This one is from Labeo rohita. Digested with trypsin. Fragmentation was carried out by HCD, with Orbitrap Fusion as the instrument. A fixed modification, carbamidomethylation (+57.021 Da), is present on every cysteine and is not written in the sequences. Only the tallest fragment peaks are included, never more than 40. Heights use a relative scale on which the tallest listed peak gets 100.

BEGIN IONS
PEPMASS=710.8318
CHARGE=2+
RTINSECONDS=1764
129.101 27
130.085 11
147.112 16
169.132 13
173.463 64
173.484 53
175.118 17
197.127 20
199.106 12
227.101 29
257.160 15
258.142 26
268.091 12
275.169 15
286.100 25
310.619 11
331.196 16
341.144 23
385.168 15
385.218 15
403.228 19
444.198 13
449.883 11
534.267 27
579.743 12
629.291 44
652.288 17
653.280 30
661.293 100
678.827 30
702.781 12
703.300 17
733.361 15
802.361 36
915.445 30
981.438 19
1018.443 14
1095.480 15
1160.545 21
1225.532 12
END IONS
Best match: VPENTM(ox)QAMQQK 99%
Modifications: oxidation on M6
Chemical formula: C57H97N17O21S2
Calculated monoisotopic mass: 1419.6486 Da
Error: +0.3 ppm
Matched intensity: 50%
Backbone bonds with an ion: 9 of 11
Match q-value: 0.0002
Protein: Alpha-actinin-1 (H4Q32_009431, A0ABQ8M520)
Residues: 371-382
Taxon: Labeo rohita
Measured neutral mass: 1419.649 Da
Residues the ladder does not order: T5-M6, Q7-A8
Fragment annotation: y1 (147.112); y2 (275.169); y3 (403.228); y4 (534.267); y6 (733.361); y8 (981.438); y9 (1095.480); y11(2+) (661.293); b2 (197.127); y1-18 (129.101); y1-17 (130.085); y2-18 (257.160); y2-17 (258.142); y3-18 (385.218); y11-64(2+) (629.291); y11-18(2+) (652.288); a2 (169.132); prec-64(2+) (678.827); int PEN (341.144)